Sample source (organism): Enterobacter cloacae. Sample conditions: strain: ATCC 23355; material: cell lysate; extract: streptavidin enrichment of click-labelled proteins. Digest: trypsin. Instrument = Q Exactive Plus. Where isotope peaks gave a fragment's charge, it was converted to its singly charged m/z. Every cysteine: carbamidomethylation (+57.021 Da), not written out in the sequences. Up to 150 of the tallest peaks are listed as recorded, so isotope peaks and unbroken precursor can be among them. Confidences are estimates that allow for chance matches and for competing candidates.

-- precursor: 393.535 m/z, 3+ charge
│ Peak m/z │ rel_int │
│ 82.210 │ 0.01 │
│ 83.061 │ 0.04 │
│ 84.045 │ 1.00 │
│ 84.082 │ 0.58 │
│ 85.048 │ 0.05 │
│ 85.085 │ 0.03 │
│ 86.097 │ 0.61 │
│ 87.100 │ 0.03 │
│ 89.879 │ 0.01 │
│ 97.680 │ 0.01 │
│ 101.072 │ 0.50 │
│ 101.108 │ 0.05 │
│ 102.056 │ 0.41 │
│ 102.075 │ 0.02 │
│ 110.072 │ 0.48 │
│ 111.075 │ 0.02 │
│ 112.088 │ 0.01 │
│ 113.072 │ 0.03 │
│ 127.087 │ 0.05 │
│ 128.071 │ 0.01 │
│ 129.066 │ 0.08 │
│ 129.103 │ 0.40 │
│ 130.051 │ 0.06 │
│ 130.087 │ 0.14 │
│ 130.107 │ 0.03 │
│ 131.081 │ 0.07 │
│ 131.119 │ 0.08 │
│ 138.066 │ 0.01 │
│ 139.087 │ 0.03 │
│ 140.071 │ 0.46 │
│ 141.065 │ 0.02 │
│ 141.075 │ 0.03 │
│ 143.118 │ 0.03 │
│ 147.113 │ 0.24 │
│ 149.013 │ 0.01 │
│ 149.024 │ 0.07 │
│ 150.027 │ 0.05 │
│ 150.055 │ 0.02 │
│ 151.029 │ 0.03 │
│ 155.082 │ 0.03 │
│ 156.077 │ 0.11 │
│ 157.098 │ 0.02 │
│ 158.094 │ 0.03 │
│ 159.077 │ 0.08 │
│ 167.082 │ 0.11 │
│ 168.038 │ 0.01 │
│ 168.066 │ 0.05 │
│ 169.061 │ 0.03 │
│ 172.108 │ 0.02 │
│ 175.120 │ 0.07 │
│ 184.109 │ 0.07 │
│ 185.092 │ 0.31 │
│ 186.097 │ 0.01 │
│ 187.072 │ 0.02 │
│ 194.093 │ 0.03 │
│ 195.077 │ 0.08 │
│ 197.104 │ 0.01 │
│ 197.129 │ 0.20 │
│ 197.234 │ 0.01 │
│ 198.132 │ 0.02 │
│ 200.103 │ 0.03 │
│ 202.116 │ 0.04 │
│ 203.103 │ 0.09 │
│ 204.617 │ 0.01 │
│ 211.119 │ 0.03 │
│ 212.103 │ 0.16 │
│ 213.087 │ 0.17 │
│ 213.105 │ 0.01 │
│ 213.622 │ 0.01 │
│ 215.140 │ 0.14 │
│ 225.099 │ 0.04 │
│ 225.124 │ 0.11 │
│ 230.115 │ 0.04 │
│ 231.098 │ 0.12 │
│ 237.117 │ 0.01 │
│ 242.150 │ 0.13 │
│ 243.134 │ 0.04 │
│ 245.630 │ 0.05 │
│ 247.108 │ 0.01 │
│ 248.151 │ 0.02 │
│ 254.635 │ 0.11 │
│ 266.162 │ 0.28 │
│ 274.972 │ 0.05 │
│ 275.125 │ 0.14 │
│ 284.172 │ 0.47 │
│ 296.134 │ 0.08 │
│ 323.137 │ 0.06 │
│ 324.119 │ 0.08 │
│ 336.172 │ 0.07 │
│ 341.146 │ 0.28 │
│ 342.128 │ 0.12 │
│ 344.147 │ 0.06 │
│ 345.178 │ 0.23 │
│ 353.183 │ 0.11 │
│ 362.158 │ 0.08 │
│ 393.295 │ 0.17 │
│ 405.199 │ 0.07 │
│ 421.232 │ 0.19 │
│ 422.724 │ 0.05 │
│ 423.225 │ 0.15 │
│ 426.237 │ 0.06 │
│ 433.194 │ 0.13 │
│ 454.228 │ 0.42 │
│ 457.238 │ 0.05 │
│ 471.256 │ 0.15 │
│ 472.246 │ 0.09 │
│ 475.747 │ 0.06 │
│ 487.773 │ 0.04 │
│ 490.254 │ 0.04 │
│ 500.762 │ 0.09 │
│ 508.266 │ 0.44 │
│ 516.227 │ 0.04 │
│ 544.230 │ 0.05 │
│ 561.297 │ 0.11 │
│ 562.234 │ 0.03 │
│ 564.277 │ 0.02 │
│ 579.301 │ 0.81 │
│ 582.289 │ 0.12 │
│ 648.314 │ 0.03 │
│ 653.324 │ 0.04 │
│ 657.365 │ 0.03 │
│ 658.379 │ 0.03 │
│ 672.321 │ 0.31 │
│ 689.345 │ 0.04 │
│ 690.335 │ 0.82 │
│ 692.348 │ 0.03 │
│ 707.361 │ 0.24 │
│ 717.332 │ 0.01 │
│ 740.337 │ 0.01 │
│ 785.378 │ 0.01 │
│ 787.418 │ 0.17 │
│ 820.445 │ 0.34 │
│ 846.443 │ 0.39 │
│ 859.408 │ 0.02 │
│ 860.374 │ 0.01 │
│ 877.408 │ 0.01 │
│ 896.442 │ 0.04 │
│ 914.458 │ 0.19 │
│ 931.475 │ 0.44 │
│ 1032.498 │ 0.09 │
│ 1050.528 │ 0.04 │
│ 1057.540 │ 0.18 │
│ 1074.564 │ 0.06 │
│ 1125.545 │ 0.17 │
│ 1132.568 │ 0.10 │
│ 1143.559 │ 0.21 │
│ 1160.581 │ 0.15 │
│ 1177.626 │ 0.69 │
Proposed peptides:
- QTELQASHHK (confidence 99%)
PTMs: none
Cleavages seen: 9 of 9
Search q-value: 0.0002
Taxon: Enterobacter cloacae
Residues whose order the peaks leave open: none
Fragment annotation:
ion	m/z
imm. E-H2O	84.045
y6-NH3+	690.335
y5+	579.301
imm. L/I	86.097
imm. K-NH3	84.082
a1+	101.072
imm. H	110.072
y2+	284.172
y8-H2O+	931.475
y4+	508.266
b4-H2O+	454.228
imm. E	102.056
y1-H2O+	129.103
y7+	820.445
b3-H2O+	341.146
y2-H2O+	266.162
y6+	707.361
y1+	147.113
y6-H2O++	345.178
y3+	421.232
b2-NH3+	213.087
b2-H2O+	212.103
internal-HH	275.125
y1-NH3+	130.087
internal-EL-CO	215.140
internal-ASHH	433.194
internal-LQ	242.150
b3-NH3+	342.128
internal-TE	231.098
b5-H2O+	582.289
y5-H2O+	561.297
y4++	254.635
internal-EL-H2O	225.124
b4+	472.246
b9+	1032.498
internal-TE-CO	203.103
internal-ASH	296.134
internal-SHH	362.158
internal-AS	159.077
internal-AS-CO	131.081
internal-SHH-H2O	344.147
imm. K	101.108
y4-H2O++	245.630
imm. E-H2O iso1	85.048
b6-H2O+	653.324
y4-H2O+	490.254
y9+	1050.528
a2+	202.116
internal-SH	225.099
y6-H2O+	689.345
internal-EL	243.134
b2+	230.115
imm. L/I iso1	87.100
y3++	211.119
y1-H2O+ iso1	130.107
imm. K-NH3 iso1	85.085
internal-QA	200.103
internal-QA-CO	172.108
internal-AS-H2O	141.065
imm. H iso1	111.075
a1+ iso1	102.075
internal-SH-CO	197.104
b2-H2O+ iso1	213.105